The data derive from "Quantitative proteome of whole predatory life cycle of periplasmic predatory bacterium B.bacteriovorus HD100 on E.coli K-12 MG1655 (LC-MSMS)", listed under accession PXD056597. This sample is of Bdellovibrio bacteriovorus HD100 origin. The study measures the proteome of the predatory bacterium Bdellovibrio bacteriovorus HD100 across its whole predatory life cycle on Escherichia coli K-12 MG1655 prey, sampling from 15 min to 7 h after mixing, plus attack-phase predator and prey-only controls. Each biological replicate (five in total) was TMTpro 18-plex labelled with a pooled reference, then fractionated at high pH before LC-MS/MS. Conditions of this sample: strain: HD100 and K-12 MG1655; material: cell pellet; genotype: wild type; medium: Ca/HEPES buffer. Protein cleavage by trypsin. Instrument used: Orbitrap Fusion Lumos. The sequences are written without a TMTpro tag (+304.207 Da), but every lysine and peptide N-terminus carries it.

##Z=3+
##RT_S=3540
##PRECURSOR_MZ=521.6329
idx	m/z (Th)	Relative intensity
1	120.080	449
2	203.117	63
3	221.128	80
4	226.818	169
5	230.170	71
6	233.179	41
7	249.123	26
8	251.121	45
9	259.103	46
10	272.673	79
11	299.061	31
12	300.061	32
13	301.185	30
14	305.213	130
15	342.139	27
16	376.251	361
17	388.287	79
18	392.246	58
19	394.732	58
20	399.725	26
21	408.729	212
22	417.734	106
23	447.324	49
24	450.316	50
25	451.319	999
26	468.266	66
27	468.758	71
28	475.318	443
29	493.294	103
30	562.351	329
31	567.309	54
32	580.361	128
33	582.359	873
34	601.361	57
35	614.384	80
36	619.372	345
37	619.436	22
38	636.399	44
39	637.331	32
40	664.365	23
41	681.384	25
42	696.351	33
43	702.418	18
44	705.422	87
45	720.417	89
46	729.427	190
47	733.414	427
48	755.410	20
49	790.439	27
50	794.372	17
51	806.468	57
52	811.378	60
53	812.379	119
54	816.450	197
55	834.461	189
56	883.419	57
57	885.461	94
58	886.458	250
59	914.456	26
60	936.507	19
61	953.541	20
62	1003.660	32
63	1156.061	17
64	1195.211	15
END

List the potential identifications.
- AVSGNTFMK, almost certain

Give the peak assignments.
120.08 immonium F | 221.13 internal-TF-CO | 249.12 internal-TF | 259.10 internal-SGN | 305.21 whole tag | 376.25 b1 | 447.32 a2 | 451.32 y1 | 475.32 b2 | 562.35 b3 | 582.36 y2 | 601.36 b4-H2O | 619.37 b4 | 705.42 a5 | 729.43 y3 | 733.41 b5 | 806.47 a6 | 816.45 b6-H2O | 834.46 b6

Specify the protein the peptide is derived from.
Putative Flp pilus-assembly TadG-like N-terminal domain-containing protein (Bd0148, Q6MRD9), residues 626 to 634.

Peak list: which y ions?
y1, y2 and y3.